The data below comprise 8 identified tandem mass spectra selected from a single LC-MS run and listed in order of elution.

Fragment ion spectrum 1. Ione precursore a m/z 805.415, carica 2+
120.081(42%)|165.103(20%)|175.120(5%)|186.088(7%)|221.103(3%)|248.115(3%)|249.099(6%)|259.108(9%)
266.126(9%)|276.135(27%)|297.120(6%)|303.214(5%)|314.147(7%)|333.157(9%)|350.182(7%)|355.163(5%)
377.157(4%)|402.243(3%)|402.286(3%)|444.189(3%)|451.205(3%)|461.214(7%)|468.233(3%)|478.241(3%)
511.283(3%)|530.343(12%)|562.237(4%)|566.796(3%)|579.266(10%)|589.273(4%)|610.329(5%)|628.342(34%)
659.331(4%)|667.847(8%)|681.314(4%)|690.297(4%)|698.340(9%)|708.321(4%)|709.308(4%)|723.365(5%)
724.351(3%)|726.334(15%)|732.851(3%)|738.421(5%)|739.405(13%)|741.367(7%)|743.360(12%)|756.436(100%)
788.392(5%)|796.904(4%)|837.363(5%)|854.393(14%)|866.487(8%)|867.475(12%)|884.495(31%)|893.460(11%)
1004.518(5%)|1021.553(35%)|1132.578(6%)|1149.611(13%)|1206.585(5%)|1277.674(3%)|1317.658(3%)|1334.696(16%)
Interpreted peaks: 303.214: y2 +RK; 402.286: y3 +V; 530.343: y4 +Q; 756.436: y6 +PE; 884.495: y7 +Q; 1021.553: y8 +H; 511.283: y8++; 1149.611: y9 +Q; 1277.674: y10 +Q; 1334.696: y11 +G; 667.847: y11++; 276.135: b2 +FQ; 333.157: b3 +G; 461.214: b4 +Q; 589.273: b5 +Q; 726.334: b6 +H; 854.393: b7 +Q; 738.421: y6-H2O; 739.405: y6-NH3; 866.487: y7-H2O; 867.475: y7-NH3; 1004.518: y8-NH3; 1132.578: y9-NH3; 566.796: y9-NH3++; 1317.658: y11-NH3; 659.331: y11-NH3++; 259.108: b2-NH3; 444.189: b4-NH3; 708.321: b6-H2O; 709.308: b6-NH3; 837.363: b7-NH3; 723.365: b12-H2O++; 698.340: a6; 796.904: p-NH3++; 186.088: int. QG; 266.126: int. QH; 314.147: int. QGQ; 355.163: int. QPE; 451.205: int. GQQH; 610.329: int. PEQVR; 120.081: F immonium
Best match: FQGQQHQPEQVRK (prob. 0.99)
Elemental formula: C69H108N24O21; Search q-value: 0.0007; Residues whose order the peaks leave open: F1-Q2, P8-E9, R12-K13

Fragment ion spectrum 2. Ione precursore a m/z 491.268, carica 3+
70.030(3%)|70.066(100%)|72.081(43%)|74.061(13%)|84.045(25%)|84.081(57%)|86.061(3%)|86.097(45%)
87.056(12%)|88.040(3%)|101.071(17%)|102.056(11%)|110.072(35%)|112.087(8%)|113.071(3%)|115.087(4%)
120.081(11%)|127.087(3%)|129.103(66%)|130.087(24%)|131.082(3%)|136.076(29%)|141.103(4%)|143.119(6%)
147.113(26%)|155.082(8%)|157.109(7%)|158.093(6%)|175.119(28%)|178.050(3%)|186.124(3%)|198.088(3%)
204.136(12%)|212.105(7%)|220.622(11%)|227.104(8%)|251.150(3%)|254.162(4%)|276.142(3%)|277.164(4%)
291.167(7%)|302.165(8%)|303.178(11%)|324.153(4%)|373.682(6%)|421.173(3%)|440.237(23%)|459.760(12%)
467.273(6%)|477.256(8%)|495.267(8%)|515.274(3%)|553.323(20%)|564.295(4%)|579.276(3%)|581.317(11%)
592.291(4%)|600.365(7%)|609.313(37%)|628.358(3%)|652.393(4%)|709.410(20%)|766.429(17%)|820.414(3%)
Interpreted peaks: 175.119: y1 +R; 303.178: y2 +Q; 440.237: y3 +H; 220.622: y3++; 553.323: y4 +L; 277.164: y4++; 652.393: y5 +V; 709.410: y6 +G; 766.429: y7 +G; 254.162: b2 +RP; 495.267: b5 +PGS; 609.313: b6 +N; 820.414: b9 +PGG; 157.109: y1-H2O; 158.093: y1-NH3; 212.105: y3-NH3++; 477.256: b5-H2O; 592.291: b6-NH3; 373.682: b8-NH3++; 467.273: a5; 581.317: a6; 127.087: int. PG-CO; 155.082: int. PG; 251.150: int. LH; 70.066: P immonium; 72.081: V immonium; 84.045: Q-NH3 immonium; 86.097: L/I immonium; 87.056: N immonium; 101.071: Q immonium; 110.072: H immonium; 112.087: R-NH3 immonium
Best match: RPPGSNPGGVLHQR (prob. 0.99)
Elemental formula: C62H102N24O18; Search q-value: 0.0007; Protein match: (thale cress) hypothetical protein (At4g31830, A0A178UXF4); Protein positions: 31-44; Residues whose order the peaks leave open: R1-P2, P3-S5

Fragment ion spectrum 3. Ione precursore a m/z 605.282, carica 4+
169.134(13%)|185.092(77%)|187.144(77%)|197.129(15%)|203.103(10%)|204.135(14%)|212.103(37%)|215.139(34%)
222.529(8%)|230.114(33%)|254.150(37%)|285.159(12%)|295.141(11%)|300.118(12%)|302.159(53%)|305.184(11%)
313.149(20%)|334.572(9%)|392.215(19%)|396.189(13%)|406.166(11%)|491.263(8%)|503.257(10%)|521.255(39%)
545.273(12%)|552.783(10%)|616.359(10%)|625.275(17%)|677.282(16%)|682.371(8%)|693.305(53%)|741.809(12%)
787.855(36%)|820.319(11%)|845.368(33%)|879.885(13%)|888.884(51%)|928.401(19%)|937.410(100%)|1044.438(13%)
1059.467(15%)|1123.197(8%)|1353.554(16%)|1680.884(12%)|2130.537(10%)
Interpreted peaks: 204.135: y2 +GK; 305.184: y3 +T; 392.215: y4 +S; 521.255: y5 +E; 693.305: y7 +GD; 1059.467: y11; 787.855: y15++; 845.368: y16++ +D; 888.884: y17++ +S; 937.410: y18++ +P; 625.275: y18+++; 215.139: b2 +LT; 879.885: y17-H2O++; 928.401: y18-H2O++; 197.129: b2-H2O; 254.150: b3-H2O; 187.144: a2; 185.092: int. PS; 203.103: int. TT; 212.103: int. TGA-H2O; 230.114: int. TGA; 300.118: int. PSD
Best match: LTGATTPSDEETRASAHGDESTGK (prob. 0.90)
Elemental formula: C96H156N30O43; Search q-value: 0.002; Residues whose order the peaks leave open: L1-T2, G3-T6, E10-R13, A14-H17, G18-D19, G23-K24

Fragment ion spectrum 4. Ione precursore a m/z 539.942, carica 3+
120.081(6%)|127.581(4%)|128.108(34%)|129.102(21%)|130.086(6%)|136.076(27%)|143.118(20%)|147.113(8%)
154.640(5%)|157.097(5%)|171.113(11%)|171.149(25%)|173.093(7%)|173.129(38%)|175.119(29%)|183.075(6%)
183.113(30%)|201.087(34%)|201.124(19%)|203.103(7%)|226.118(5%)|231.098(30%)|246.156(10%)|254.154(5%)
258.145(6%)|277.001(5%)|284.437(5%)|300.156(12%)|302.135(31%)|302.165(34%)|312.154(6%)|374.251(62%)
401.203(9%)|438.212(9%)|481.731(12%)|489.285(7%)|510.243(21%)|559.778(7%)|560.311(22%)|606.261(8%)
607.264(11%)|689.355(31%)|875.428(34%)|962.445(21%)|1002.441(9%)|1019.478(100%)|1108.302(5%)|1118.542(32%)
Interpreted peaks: 175.119: y1 +R; 246.156: y2 +A; 374.251: y3 +K; 489.285: y4 +D; 560.311: y5 +A; 689.355: y6 +E; 875.428: y8 +GE; 438.212: y8++; 962.445: y9 +S; 481.731: y9++; 1019.478: y10 +G; 510.243: y10++; 1118.542: y11 +V; 559.778: y11++; 201.124: b2 +VT; 401.203: b4 +EA; 1002.441: y10-NH3; 183.113: b2-H2O; 312.154: b3-H2O; 173.129: a2; 129.102: int. VG-CO; 143.118: int. AV-CO; 157.097: int. VG; 171.113: int. AV; 173.093: int. EA-CO; 183.075: int. EA-H2O; 201.087: int. EA; 203.103: int. TE-CO; 231.098: int. TE; 300.156: int. EAV; 302.135: int. TEA
Best match: VTEAVVGSGEEADKAR (prob. 0.99)
Elemental formula: C66H112N20O27; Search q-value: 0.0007; Residues whose order the peaks leave open: V1-T2, E3-A4, G9-E10

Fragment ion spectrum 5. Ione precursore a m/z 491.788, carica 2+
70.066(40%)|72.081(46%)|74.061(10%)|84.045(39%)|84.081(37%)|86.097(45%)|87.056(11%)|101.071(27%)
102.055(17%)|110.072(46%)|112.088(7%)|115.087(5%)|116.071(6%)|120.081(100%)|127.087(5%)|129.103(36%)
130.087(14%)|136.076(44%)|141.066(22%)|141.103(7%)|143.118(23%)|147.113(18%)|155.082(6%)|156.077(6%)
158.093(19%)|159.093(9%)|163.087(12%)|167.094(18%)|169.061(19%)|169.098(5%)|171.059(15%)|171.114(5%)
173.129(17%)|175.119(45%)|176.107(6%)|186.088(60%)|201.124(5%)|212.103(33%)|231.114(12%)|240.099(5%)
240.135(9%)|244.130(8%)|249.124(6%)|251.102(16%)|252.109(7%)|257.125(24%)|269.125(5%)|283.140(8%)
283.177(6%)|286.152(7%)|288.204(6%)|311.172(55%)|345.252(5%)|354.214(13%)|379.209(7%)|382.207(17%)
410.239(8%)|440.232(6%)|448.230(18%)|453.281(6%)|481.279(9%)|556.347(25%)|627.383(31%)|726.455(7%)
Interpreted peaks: 147.113: y1 +K; 345.252: y3 +VV; 556.347: y5 +PN; 627.383: y6 +A; 726.455: y7 +V; 186.088: b2 +AN; 257.125: b3 +A; 129.103: y1-H2O; 130.087: y1-NH3; 169.061: b2-NH3; 240.099: b3-NH3; 158.093: a2; 283.140: int. APN; 311.172: int. PNV; 382.207: int. VAPN; 410.239: int. PNVV; 70.066: P immonium; 72.081: V immonium; 84.081: K-NH3 immonium; 87.056: N immonium
Best match: ANAVAPNVVK (prob. 0.99)
Elemental formula: C43H75N13O13; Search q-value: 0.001; Residues whose order the peaks leave open: A1-N2, P6-N7

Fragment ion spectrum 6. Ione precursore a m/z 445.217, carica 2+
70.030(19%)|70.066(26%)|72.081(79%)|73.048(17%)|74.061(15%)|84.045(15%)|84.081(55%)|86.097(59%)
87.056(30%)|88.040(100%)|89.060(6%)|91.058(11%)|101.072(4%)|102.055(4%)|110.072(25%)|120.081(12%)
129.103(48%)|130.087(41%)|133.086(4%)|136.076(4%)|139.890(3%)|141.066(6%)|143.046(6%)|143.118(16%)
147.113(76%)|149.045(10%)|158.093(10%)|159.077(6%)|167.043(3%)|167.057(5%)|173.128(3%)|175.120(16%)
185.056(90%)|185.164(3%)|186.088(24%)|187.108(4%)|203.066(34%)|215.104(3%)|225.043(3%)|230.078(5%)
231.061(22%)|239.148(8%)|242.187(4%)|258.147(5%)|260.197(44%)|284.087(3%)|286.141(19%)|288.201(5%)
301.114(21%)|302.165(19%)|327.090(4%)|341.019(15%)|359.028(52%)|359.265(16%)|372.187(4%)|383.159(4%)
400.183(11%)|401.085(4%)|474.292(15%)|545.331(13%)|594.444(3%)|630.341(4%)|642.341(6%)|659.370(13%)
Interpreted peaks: 147.113: y1 +K; 260.197: y2 +L; 359.265: y3 +V; 474.292: y4 +D; 545.331: y5 +A; 659.370: y6 +N; 231.061: b2 +DD; 129.103: y1-H2O; 130.087: y1-NH3; 242.187: y2-H2O; 642.341: y6-NH3; 327.090: b3-H2O; 88.040: a1; 203.066: a2; 158.093: int. NA-CO; 186.088: int. NA; 187.108: int. DV-CO; 215.104: int. DV; 230.078: int. DN; 286.141: int. ADV; 301.114: int. DNA; 400.183: int. NADV; 72.081: V immonium; 84.081: K-NH3 immonium; 86.097: L/I immonium; 87.056: N immonium
Best match: DDNADVLK (prob. 0.99)
Elemental formula: C36H60N10O16; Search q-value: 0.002; Residues whose order the peaks leave open: none

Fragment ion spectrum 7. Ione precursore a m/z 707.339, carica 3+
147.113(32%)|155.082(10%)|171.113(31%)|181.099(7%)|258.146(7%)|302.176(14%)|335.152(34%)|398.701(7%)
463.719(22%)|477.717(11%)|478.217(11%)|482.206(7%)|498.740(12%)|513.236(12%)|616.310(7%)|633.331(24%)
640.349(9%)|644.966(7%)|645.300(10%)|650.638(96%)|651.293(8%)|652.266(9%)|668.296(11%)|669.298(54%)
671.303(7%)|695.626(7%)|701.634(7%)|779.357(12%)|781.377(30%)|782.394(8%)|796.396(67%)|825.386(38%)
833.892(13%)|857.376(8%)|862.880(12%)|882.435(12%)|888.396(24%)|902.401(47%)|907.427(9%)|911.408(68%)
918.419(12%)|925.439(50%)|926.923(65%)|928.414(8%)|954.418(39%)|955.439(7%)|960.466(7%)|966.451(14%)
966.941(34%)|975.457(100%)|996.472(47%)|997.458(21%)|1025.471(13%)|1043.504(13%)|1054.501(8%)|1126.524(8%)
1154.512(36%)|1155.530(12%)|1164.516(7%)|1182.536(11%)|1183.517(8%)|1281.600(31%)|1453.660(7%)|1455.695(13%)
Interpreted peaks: 147.113: y1 +K; 633.331: y6; 796.396: y7 +Y; 398.701: y7++; 925.439: y8 +E; 996.472: y9 +A; 498.740: y9++; 1182.536: y11 +GE; 1281.600: y12 +V; 1453.660: y14 +GD; 833.892: y16++ +GR; 926.923: y18++ +GE; 975.457: y19++ +P; 650.638: y19+++; 171.113: b2 +GI; 258.146: y2-H2O; 616.310: y6-NH3; 907.427: y8-H2O; 1164.516: y11-H2O; 825.386: y16-NH3++; 918.419: y18-NH3++; 966.451: y19-H2O++; 966.941: y19-NH3++; 155.082: int. PG
Best match: GIPGEGRGDVGEAEYGRGSEK (prob. 0.99)
Elemental formula: C87H138N28O34; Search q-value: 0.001; Residues whose order the peaks leave open: G1-I2, G4-E5, G6-R7, G8-D9, G11-E12, G16-E20

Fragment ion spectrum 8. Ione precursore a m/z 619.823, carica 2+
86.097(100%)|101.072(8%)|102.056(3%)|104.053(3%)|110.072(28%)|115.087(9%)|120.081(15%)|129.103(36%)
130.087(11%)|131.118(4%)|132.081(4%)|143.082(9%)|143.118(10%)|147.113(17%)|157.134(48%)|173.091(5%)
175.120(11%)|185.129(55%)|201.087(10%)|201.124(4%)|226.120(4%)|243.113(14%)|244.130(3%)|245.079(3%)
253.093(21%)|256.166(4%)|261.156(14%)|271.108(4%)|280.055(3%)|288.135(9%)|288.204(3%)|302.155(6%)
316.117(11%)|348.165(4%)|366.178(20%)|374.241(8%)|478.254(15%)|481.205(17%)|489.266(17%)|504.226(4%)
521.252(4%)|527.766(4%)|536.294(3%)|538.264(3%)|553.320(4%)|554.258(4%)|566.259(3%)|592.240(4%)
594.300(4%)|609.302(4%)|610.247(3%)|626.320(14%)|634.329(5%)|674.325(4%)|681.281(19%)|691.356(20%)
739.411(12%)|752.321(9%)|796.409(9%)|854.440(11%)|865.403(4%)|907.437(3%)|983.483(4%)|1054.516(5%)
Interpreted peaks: 147.113: y1 +K; 261.156: y2 +N; 374.241: y3 +I; 489.266: y4 +D; 626.320: y5 +H; 739.411: y6 +L; 854.440: y7 +D; 983.483: y8 +E; 1054.516: y9 +A; 527.766: y9++; 185.129: b2 +LA; 256.166: b3 +A; 865.403: b8; 129.103: y1-H2O; 130.087: y1-NH3; 244.130: y2-NH3; 609.302: y5-NH3; 538.264: b10-NH3++; 157.134: a2; 115.087: int. AA-CO; 143.082: int. AA; 173.091: int. AE-CO; 201.087: int. AE; 245.079: int. ED; 253.093: int. HD; 366.178: int. DLH; 481.205: int. DLHD; 86.097: L/I immonium; 102.056: E immonium; 110.072: H immonium
Best match: LAAEDLHDINK (prob. 0.99)
Elemental formula: C53H87N15O19; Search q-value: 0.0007; Residues whose order the peaks leave open: L1-A2

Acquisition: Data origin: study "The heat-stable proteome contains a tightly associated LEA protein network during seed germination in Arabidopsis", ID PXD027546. Origin (species): Arabidopsis thaliana. The study follows Arabidopsis seed germination over 72 hours, from dry seed through 24, 36, 48, 60 and 72 hours after imbibition. It focuses on the heat-stable proteome, including late embryogenesis abundant proteins, alongside primary metabolites. Three biological replicates per time point were used for proteomics. Sample details: strain: Col-0; genotype: wild type; extract: heat-stable protein fraction. Digestion protease: trypsin. The instrument in this experiment was Q Exactive HF; ions were fragmented by HCD.